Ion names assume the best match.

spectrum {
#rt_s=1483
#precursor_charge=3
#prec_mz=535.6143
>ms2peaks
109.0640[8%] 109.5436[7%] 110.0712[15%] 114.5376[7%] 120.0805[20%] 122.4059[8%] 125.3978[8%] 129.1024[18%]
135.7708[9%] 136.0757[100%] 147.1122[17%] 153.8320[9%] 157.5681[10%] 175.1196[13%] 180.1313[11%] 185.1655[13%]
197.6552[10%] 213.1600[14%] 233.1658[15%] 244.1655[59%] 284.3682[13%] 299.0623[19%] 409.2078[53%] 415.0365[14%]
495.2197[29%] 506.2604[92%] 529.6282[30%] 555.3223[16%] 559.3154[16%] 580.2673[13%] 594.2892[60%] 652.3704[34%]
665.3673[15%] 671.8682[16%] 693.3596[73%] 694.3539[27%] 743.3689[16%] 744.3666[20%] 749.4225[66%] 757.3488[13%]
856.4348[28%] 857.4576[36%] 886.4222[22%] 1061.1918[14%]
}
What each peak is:
m/z 136.0757: immonium Y
m/z 506.2604: internal PPPVD
m/z 693.3596: b6
m/z 749.4225: y7
m/z 594.2892: b5
m/z 244.1655: y2
m/z 409.2078: internal PPVD
m/z 652.3704: y6
m/z 495.2197: b4
m/z 856.4348: b7
m/z 129.1024: y1-H2O
m/z 147.1122: y1
m/z 555.3223: y5
m/z 665.3673: a6
m/z 110.0712: immonium H
Leading candidate: HIDEVVYPPPVDPK [99%]
PTMs: none; Molecular formula: C75H113N17O22; Precursor mass error: -2.2 ppm; Share of listed intensity explained: 61%; From protein: Fatty acyl-CoA reductase 1 (FAR1, Q8WVX9); Protein positions: 162-175; Protein's organism: Homo sapiens; Precursor neutral mass: 1603.821 Da; Residues whose order the peaks leave open: H1-E4, P10-D12

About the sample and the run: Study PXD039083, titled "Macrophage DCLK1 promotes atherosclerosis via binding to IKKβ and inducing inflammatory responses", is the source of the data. The biological source of the sample is Homo sapiens. Conditions of this sample: strain: HEK293T; material: cell lysate immunoprecipitate; genotype: Flag-DCLK1 overexpression; extract: co-immunoprecipitation. The peptides result from digestion with trypsin. Fragmentation: HCD; instrument: Q Exactive Plus.